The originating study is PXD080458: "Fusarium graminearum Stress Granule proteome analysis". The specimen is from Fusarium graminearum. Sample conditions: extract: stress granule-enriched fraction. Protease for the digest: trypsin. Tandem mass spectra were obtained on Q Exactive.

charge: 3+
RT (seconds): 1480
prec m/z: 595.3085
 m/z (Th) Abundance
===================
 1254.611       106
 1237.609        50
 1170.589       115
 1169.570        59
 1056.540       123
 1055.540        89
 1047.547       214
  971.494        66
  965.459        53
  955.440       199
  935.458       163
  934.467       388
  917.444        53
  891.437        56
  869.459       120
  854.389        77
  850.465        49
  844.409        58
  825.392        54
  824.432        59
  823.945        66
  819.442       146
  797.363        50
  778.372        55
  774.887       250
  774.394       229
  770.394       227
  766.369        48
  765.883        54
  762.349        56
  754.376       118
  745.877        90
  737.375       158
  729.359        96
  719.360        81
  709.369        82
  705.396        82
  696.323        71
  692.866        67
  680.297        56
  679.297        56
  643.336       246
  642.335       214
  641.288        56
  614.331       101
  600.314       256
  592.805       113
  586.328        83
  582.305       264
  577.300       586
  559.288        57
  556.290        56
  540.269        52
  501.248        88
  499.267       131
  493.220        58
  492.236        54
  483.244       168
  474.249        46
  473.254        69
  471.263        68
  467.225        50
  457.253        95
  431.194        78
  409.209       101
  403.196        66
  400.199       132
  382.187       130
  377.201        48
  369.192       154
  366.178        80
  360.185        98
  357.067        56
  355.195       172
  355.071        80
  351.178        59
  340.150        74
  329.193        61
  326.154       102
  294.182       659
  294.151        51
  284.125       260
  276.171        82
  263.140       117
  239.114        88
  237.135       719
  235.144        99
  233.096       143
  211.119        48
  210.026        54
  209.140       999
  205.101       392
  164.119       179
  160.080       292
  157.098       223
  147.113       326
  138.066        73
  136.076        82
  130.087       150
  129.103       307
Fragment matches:
- y1 +K, 147.113
- y2 +F, 294.182
- y3 +D, 409.209
- y5 +PA, 577.300
- y6 +K, 705.396
- y7 +N, 819.442
- y8 +D, 934.467
- y9 +I, 1047.547
- y10^2+ +H, 592.805
- y11^2+ +T, 643.336
- y12^2+ +V, 692.866
- y13^2+ +Y, 774.394
- b2 +HV, 237.135
- b3 +Y, 400.199
- b4 +V, 499.267
- b5 +T, 600.314
- b6 +H, 737.375
- b6^2+, 369.192
- b7 +I, 850.465
- b8^2+ +D, 483.244
- b9^2+ +N, 540.269
- b13^2+, 745.877
- y1-H2O, 129.103
- y1-NH3, 130.087
- y2-H2O, 276.171
- y5-H2O, 559.288
- y8-NH3, 917.444
- y13-NH3^2+, 765.883
- b3-H2O, 382.187
- b5-H2O, 582.305
- b6-H2O, 719.360
- b6-H2O^2+, 360.185
- b8-H2O^2+, 474.249
- a2, 209.140
- internal TH-CO, 211.119
- internal VY-CO, 235.144
- internal TH, 239.114
- internal VY, 263.140
- internal PAD, 284.125
- internal HID, 366.178
- internal PADF, 431.194
- internal THID, 467.225
- internal YVTH, 501.248
- imm(Y), 136.076
Proposed peptides: {"HVYVTHIDNKPADFK": "99%"}
PTMs: none
Formula: C82H122N22O23
Theoretical neutral mass: 1782.9053 Da
Error: -0.9 ppm
Intensity explained: 60%
Protein match: Uncharacterized protein (FUG_LOCUS356340, A0A2H3FGB4)
Order not shown by the fragments: H1-V2, P11-A12
Another precursor seems to contribute: MTPSGHNWVQGQGAGPR (3+), giving b2 233.096, y3 329.193, y5 457.253, y7 642.335, y8 770.394, y9 869.459, y10 1055.540